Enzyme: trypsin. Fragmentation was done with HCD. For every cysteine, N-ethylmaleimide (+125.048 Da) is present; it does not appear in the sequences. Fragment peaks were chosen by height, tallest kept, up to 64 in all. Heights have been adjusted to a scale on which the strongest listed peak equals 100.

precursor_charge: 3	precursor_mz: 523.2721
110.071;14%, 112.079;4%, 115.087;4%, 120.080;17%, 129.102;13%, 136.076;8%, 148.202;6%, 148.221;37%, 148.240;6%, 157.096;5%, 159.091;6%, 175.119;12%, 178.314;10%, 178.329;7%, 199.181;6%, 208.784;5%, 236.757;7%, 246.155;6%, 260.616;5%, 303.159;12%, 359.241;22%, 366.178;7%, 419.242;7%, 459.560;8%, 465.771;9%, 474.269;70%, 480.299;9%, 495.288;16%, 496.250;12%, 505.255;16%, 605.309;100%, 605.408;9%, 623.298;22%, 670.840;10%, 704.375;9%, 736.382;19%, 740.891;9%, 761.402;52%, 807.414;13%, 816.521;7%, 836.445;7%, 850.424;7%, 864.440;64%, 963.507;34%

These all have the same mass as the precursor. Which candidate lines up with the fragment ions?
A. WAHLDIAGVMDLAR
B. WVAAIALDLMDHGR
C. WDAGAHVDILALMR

Candidate A: WAHLDIAGVMDLAR. The b and y ions that match come to 13 for A, 1 for B and 3 for C.

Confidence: near certain, 99%
Fragment annotation:
- 605.31: y5
- 474.27: y4
- 864.44: b8
- 761.40: y7
- 963.51: b9
- 359.24: y3
- 623.30: b5
- 736.38: b6
- 110.07: imm. H
- 807.41: b7
- 129.10: internal GV-CO
- 303.16: y5 2+
- 175.12: y1
- 704.38: y6
- 366.18: internal HLD
- 836.45: a8
- 159.09: imm. W
- 246.16: y2
- 157.10: internal GV